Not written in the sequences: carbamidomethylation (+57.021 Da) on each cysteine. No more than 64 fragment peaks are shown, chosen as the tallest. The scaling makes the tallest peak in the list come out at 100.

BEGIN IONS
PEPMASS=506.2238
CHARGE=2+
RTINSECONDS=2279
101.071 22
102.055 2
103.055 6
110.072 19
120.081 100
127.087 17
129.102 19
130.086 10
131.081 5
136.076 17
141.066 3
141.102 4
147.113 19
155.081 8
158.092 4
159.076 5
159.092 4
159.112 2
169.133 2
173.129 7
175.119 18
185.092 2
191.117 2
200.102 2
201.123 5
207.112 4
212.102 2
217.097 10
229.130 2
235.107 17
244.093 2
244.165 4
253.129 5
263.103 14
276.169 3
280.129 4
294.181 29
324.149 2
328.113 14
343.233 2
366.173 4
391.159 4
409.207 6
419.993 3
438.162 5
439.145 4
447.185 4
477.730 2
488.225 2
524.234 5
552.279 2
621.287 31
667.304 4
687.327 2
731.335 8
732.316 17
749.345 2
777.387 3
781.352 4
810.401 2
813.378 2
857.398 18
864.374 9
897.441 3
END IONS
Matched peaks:
  147.113 y1 +K
  294.181 y2 +F
  409.207 y3 +D
  524.234 y4 +D
  621.287 y5 +P
  749.345 y6 +Q
  864.374 y7 +D
  263.103 b2 +FD
  391.159 b3 +Q
  129.102 y1-H2O
  130.086 y1-NH3
  276.169 y2-H2O
  731.335 y6-H2O
  732.316 y6-NH3
  366.173 y6-H2O^2+
  235.107 a2
  244.093 int(DQ)
  328.113 int(PDD)
  101.071 immonium Q
  120.081 immonium F
Interpretation: FDQPDDFK, 0.99
Formula: C46H62N10O16 | Theoretical neutral mass: 1010.4345 Da | Matched intensity: 59% | Bonds covered: 7 of 7 | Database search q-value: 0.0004 | Protein: Basement membrane-specific heparan sulfate proteoglycan core protein (HSPG2, P98160) | Protein's organism: Homo sapiens | Neutral mass: 1010.433 Da | Residues the ladder does not order: none

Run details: The sample comes from Homo sapiens. The sample: material: tumor tissue; clinical group: adamantinomatous craniopharyngioma. Peptides were produced with trypsin as the protease. Instrument = Q Exactive Plus; fragmentation = HCD.